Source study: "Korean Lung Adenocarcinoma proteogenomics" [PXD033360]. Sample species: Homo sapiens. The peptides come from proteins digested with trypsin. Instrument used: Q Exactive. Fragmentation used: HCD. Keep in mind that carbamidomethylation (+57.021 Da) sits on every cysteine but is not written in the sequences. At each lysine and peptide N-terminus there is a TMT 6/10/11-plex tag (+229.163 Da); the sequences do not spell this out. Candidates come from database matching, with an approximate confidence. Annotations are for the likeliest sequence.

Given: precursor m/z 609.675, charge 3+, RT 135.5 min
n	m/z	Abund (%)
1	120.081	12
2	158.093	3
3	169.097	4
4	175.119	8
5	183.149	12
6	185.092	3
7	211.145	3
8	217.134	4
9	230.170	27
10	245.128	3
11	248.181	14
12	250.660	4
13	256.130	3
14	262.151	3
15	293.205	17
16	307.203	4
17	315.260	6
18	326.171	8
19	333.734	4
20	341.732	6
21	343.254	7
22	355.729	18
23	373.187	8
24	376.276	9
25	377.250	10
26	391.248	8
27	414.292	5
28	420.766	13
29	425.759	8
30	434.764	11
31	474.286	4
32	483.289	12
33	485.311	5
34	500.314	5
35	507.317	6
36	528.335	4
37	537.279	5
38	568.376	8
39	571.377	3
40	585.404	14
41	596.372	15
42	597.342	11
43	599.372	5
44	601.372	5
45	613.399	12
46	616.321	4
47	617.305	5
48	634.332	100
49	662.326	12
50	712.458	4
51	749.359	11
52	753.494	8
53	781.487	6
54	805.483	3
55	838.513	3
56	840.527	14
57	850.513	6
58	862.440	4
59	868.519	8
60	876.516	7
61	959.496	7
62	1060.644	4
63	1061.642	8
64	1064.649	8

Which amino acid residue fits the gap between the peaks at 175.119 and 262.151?
They sit 87.032 apart, and that matches serine (S) (residue mass 87.032).

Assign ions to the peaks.
175.119 [y1]; 262.151 [y2]; 537.279 [y4]; 634.332 [y5]; 749.359 [y6]; 862.440 [y7]; 959.496 [y8]; 500.314 [b3]; 250.660 [b3²⁺]; 613.399 [b4]; 307.203 [b4²⁺]; 355.729 [b5²⁺]; 781.487 [b6]; 391.248 [b6²⁺]; 868.519 [b7]; 434.764 [b7²⁺]; 483.289 [b8²⁺]; 597.342 [b10²⁺]; 158.093 [y1-NH3]; 245.128 [y2-NH3]; 373.187 [y3-NH3]; 616.321 [y5-H2O]; 617.305 [y5-NH3]; 596.372 [b4-NH3]; 850.513 [b7-H2O]; 425.759 [b7-H2O²⁺]; 474.286 [b8-H2O²⁺]; 1060.644 [b9-H2O]; 585.404 [a4]; 753.494 [a6]; 840.527 [a7]; 169.097 [PA internal]; 183.149 [IP-CO internal]; 185.092 [SP internal]; 211.145 [IP internal]; 256.130 [PAS internal]; 326.171 [PID internal]; 120.081 [imm. F]; 230.170 [tag ion]

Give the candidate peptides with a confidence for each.
RGGIPASPIDPFQSR
Chance of being right: 99%
Could also be: none
Probably mixed in: IANAIMK (2+, m/z 609.89): 376.276 [y1]; 414.292 [b2]; 507.317 [y2]; 528.335 [b3]; 599.372 [b4]; 712.458 [b5]; 805.483 [y5]; 876.516 [y6]